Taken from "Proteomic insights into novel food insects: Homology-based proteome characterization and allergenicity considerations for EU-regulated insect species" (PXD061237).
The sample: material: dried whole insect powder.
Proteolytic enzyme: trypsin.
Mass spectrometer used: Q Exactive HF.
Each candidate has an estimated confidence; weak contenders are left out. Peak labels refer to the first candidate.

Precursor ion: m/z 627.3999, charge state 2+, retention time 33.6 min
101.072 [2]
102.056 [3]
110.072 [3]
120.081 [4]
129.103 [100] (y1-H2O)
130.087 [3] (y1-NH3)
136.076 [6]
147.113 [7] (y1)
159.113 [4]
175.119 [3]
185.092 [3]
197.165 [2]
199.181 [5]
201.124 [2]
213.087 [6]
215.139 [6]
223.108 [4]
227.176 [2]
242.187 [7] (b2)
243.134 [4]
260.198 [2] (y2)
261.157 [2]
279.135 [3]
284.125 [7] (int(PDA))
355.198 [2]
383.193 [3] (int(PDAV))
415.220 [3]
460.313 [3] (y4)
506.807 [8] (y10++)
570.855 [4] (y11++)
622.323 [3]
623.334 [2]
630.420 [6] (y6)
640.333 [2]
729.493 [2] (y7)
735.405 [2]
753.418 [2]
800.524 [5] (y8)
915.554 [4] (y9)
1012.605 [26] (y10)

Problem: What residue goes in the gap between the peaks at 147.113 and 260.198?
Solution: With a residue mass of 113.084, leucine or isoleucine (L/I) matches the gap of 113.085.

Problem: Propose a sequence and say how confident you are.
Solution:
- IKPDAVGLSLIK	99%

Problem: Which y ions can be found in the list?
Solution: y1, y2, y4, y6, y7, y8, y9, y10 and y11.

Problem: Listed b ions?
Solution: b2.